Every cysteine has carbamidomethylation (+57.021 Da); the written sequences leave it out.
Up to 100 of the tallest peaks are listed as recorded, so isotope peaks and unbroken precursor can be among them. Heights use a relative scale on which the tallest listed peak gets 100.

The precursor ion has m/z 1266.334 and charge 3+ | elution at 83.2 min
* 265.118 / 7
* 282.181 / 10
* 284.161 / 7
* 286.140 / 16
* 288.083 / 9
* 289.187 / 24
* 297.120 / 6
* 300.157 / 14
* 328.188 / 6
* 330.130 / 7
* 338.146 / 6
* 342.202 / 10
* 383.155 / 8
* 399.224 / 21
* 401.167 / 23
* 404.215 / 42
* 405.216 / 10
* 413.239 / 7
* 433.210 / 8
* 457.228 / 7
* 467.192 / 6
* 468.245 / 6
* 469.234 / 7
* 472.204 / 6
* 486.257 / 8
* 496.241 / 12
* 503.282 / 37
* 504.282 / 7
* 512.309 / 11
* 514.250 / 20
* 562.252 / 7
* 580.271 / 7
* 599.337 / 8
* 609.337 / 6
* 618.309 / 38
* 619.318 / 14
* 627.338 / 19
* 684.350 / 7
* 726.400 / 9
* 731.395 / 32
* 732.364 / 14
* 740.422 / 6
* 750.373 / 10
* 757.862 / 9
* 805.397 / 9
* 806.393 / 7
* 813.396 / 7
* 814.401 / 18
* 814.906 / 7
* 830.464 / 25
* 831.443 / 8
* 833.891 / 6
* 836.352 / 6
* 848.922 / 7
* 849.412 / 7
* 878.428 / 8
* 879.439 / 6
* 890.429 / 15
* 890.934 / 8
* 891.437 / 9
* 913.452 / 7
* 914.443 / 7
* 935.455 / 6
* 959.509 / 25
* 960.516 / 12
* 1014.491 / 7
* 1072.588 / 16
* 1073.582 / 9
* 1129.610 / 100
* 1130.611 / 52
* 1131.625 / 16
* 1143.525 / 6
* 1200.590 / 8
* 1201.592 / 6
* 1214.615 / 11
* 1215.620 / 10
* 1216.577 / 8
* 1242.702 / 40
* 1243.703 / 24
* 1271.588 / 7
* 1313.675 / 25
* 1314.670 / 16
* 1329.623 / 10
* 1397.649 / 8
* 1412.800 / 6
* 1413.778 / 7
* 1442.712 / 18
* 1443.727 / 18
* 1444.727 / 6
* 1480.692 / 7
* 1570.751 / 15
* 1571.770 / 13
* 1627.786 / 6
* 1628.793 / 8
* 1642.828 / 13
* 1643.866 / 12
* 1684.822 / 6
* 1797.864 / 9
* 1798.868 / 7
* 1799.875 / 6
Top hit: ISVTYEGLVHDVEQGSTILLDDGLIGLEVLDVDAAK
Reliability: 99%
Formula: C168H274N40O59
Bonds covered: 18 of 35
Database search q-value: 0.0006
Organism: Bacillus subtilis
Stretches of unproven order: I1-G7, L8-D11, S16-L20, G23-L24, A34-K36
Peak labels: y3 +AAK at 289.19; y4 +D at 404.22; y5 +V at 503.28; y6 +D at 618.31; y7 +L at 731.40; y8 +V at 830.46; y9 +E at 959.51; y10 +L at 1072.59; y11 +G at 1129.61; y12 +I at 1242.70; y14 +GL at 1412.80; y16 +DD at 1642.83; b7 at 750.37; b11 at 1214.62; b12 +V at 1313.68; b13 +E at 1442.71; b14 +Q at 1570.75; b15 +G at 1627.79; b15 2+ at 814.40; y5-NH3 at 486.26; b3-H2O at 282.18; b7-H2O at 732.36; b15-H2O 2+ at 805.40; b16-H2O 2+ at 848.92; b16-NH3 2+ at 849.41; b17-H2O at 1797.86; int(TY) at 265.12; int(DGL) at 286.14; int(DDG) at 288.08; int(EGL) at 300.16; int(VLD) at 328.19; int(DVD) at 330.13; int(LLD) at 342.20; int(EGLV) at 399.22; int(LDDG) at 401.17; int(IGLE) at 413.24; int(LLDD) at 457.23; int(DVEQ) at 472.20; y4 iso1 at 405.22; y5 iso1 at 504.28; b15 2+ iso1 at 814.91; y9 iso1 at 960.52; y10 iso1 at 1073.58; y11 iso1 at 1130.61; b11 iso1 at 1215.62; y12 iso1 at 1243.70; b12 iso1 at 1314.67; b13 iso1 at 1443.73; b13 iso2 at 1444.73; b15 iso1 at 1628.79; b17-H2O iso1 at 1798.87; b17-H2O iso2 at 1799.88

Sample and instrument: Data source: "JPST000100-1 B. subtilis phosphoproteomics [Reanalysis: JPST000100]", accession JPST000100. The sample analysed here came from Bacillus subtilis. The digest was prepared with trypsin. Instrument = TripleTOF 5600.